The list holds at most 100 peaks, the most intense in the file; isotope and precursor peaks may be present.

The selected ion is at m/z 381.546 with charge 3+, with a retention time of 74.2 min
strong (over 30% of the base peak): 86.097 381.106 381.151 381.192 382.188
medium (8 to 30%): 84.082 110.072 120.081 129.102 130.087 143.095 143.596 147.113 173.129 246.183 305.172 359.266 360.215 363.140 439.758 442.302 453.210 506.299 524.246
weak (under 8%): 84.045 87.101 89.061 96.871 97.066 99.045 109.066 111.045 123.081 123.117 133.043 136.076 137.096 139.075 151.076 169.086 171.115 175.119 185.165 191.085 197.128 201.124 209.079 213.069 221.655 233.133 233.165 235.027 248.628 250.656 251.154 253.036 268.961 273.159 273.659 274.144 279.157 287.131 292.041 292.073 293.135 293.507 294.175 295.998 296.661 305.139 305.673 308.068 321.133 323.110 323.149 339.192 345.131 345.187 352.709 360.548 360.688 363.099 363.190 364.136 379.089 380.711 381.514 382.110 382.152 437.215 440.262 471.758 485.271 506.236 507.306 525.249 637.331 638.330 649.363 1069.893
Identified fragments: 147.113 y1; 246.183 y2; 359.266 y3; 506.299 y4; 471.758 y8^2+; 201.124 b2; 453.210 b4; 524.246 b5; 637.331 b6; 129.102 y1-18; 130.087 y1-17; 442.302 y4-64; 439.758 y8-64^2+; 506.236 b5-18; 173.129 a2; 360.215 p-64^3+; 437.215 int. LHDA; 84.082 K-17 immonium; 86.097 L/I immonium; 110.072 H immonium; 87.101 L/I immonium M+1; 360.548 p-64^3+ M+1; 440.262 y8-64^2+ M+1; 507.306 y4 M+1; 525.249 b5 M+1; 638.330 b6 M+1
Candidate sequences:
1. SLHDAIM(ox)IVK (confidence 0.99)
PTMs: oxidation on M7
Molecular formula: C50H87N13O15S
Monoisotopic mass: 1141.6165 Da
Matched intensity: 33%
Species: Saccharomyces cerevisiae
Precursor neutral mass: 1141.616 Da

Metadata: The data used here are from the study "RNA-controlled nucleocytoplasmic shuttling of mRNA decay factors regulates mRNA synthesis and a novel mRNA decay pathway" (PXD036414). This sample is of Saccharomyces cerevisiae origin. The sample: treatment: anti-FLAG pull-down (bait Xrn1-FLAG); extract: SDS-PAGE in-gel tryptic digest. The protease here was trypsin. Instrument: Q Exactive; fragmentation: HCD.